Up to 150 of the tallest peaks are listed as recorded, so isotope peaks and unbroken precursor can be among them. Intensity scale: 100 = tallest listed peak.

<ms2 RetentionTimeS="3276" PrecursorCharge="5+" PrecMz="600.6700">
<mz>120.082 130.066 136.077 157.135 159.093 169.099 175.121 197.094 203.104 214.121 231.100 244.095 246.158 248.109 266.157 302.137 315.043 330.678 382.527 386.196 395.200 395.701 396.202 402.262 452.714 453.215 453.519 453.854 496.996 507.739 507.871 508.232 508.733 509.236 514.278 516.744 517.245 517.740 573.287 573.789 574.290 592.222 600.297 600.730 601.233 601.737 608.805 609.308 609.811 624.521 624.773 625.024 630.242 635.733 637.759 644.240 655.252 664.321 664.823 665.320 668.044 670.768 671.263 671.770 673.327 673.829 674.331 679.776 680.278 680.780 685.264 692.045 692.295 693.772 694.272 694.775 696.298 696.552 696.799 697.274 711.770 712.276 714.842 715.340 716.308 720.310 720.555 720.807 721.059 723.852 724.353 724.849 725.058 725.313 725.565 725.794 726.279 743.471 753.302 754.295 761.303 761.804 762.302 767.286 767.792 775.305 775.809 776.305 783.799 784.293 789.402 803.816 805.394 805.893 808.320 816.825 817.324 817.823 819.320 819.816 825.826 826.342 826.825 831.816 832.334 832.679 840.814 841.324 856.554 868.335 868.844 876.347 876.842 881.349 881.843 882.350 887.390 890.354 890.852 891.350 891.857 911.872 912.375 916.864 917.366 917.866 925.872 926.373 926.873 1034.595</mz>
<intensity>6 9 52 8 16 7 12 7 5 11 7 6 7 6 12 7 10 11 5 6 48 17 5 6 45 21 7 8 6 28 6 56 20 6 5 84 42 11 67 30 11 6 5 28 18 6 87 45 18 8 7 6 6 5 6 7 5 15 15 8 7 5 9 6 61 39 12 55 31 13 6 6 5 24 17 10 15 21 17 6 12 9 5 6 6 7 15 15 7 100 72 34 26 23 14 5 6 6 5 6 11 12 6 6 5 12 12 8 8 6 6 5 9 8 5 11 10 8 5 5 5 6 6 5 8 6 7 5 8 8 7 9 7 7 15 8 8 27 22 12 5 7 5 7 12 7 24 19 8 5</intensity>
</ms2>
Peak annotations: 175.12 -> y1+ +R, 246.16 -> y2+ +A, 402.26 -> y3+ +R, 266.16 -> y4++ +E, 330.68 -> y5++ +E, 395.20 -> y6++ +E, 452.71 -> y7++ +D, 516.74 -> y8++ +Q, 573.29 -> y9++ +L, 382.53 -> y9+++, 608.81 -> y10++ +A, 673.33 -> y11++ +E, 723.85 -> y12++ +T, 715.34 -> y17+++, 514.28 -> y4-NH3+, 386.20 -> y6-H2O++, 887.39 -> y7-NH3+, 507.74 -> y8-H2O++, 508.23 -> y8-NH3++, 664.32 -> y11-H2O++, 714.84 -> y12-H2O++, 169.10 -> internal-AP, 203.10 -> internal-TE-CO, 231.10 -> internal-TE, 244.10 -> internal-QD, 302.14 -> internal-TEA, 120.08 -> Imm-F, 136.08 -> Imm-Y, 159.09 -> Imm-W, 395.70 -> y6++ iso1, 396.20 -> y6++ iso2, 453.22 -> y7++ iso1, 508.73 -> y8-NH3++ iso1, 509.24 -> y8-NH3++ iso2, 517.25 -> y8++ iso1, 573.79 -> y9++ iso1, 574.29 -> y9++ iso2, 609.31 -> y10++ iso1, 609.81 -> y10++ iso2, 664.82 -> y11-H2O++ iso1, 665.32 -> y11-H2O++ iso2, 673.83 -> y11++ iso1, 674.33 -> y11++ iso2, 724.35 -> y12++ iso1, 724.85 -> y12++ iso2
Top hit: [Acetyl]-VNDTAPSEFSNWYTEALQDEEERAR, fairly high
Chemical formula: C128H187N35O49
Monoisotopic mass: 2998.3217 Da
Matched intensity: 53%
Bonds covered: 13 of 24
Source protein: Melanoma-associated antigen B10 (MAGEB10, Q96LZ2)
Observed mass: 2998.314 Da
Order not fixed by the main ion series: V1-E8, F9-Y13

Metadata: Source species: Homo sapiens. The proteins had been digested by trypsin. MS2 fragmentation method: HCD.